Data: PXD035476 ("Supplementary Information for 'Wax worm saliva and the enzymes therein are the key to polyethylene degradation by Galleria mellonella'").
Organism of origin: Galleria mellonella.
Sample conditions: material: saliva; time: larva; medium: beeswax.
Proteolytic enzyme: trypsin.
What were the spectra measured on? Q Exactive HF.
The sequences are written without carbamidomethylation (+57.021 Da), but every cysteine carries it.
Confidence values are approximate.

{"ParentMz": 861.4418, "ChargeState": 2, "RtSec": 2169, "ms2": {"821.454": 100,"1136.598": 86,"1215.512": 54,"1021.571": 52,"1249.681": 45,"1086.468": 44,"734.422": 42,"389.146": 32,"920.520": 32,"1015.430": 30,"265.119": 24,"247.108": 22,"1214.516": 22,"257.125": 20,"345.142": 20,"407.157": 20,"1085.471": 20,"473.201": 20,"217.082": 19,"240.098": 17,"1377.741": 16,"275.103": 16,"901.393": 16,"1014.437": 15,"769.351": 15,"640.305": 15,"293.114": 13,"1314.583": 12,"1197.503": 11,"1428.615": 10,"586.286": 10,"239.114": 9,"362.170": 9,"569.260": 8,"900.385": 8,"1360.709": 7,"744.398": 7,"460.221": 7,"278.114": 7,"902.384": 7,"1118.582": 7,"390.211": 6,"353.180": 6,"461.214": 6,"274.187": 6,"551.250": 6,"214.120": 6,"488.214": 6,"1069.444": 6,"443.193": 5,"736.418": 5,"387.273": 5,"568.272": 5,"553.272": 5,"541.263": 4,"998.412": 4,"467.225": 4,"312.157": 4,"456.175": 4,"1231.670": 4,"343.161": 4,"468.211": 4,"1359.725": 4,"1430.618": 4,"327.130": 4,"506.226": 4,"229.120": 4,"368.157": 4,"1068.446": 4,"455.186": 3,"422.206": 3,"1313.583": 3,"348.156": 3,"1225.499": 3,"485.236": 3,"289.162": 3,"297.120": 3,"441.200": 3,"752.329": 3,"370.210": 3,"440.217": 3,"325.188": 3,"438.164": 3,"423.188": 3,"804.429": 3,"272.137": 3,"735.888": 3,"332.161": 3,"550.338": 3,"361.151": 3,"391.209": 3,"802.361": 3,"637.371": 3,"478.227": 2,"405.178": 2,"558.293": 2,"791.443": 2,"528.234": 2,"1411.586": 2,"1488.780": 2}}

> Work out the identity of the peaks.
y(2) at 274.19, y(3) at 387.27, y(4) at 550.34, y(5) at 637.37, y(6) at 734.42, y(7) at 821.45, y(8) at 920.52, y(9) at 1021.57, y(10) at 1136.60, y(11) at 1249.68, y(12) at 1377.74, b(2) at 217.08, b(3) at 345.14, b(4) at 473.20, b(5) at 586.29, b(7) at 802.36, y(7)-NH3 at 804.43, y(10)-H2O at 1118.58, y(11)-H2O at 1231.67, y(12)-H2O at 1359.73, y(12)-NH3 at 1360.71, y(13)-NH3 at 1488.78, y(13)-H2O^2+ at 744.40, b(3)-H2O at 327.13, b(4)-H2O at 455.19, b(4)-NH3 at 456.18, b(5)-H2O at 568.27, b(5)-NH3 at 569.26, a(5) at 558.29, int. LD at 229.12, int. QQ at 257.13, int. PSY at 348.16, int. QQL at 370.21, int. QQLD at 485.24

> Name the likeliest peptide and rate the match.
- SEQQLDTVSPSYIVR (99%)

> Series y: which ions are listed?
y2, y3, y4, y5, y6, y7, y8, y9, y10, y11 and y12.

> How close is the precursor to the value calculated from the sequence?
theoretical_mz=861.4389; error=+3.4 ppm.

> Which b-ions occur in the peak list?
b2, b3, b4, b5 and b7.